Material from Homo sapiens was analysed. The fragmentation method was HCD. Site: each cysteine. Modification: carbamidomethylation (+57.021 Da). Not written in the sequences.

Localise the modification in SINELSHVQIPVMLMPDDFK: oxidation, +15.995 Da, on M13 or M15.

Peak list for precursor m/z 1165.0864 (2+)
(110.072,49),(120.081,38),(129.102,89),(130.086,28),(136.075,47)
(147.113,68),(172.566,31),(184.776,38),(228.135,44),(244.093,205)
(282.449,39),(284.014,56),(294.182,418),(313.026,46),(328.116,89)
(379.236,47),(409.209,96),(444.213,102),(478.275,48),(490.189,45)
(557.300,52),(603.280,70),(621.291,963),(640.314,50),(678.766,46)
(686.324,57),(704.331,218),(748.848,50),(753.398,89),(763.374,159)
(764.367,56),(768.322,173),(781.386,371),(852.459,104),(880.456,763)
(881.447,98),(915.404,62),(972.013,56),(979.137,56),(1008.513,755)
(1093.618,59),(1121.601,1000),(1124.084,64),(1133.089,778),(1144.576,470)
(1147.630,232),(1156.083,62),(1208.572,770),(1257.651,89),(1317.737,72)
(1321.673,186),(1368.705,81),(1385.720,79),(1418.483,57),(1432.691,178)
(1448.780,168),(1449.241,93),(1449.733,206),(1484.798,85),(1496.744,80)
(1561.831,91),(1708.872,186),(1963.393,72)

The site is M15, that is, SINELSHVQIPVMLM(ox)PDDFK. ion(s): y6 at 768.322, b13 at 1448.780 and b14 at 1561.831 | fits: M15 | does not fit: M13.

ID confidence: very strong
Identified fragments: 147.113 y1 +K, 294.182 y2 +F, 409.209 y3 +D, 621.291 y5 +PD, 768.322 y6 +M(ox), 1208.572 y10, 1321.673 y11 +I, 1449.733 y12 +Q, 444.213 b4, 557.300 b5 +L, 781.386 b7 +SH, 880.456 b8 +V, 1008.513 b9 +Q, 1121.601 b10 +I, 1317.737 b12 +PV, 1448.780 b13 +M, 1561.831 b14 +L, 1708.872 b15 +M(ox), 129.102 y1-H2O, 130.086 y1-NH3, 603.280 y5-H2O, 704.331 y6-CH4SO, 1144.576 y10-CH4SO, 1257.651 y11-CH4SO, 1385.720 y12-CH4SO, 1432.691 y12-NH3, 763.374 b7-H2O, 764.367 b7-NH3, 852.459 a8, 1133.089 precursor-CH4SO++, 1156.083 precursor-H2O++, 228.135 internal-IN, 244.093 internal-NE, 328.116 internal-PDD, 110.072 Imm-H, 120.081 Imm-F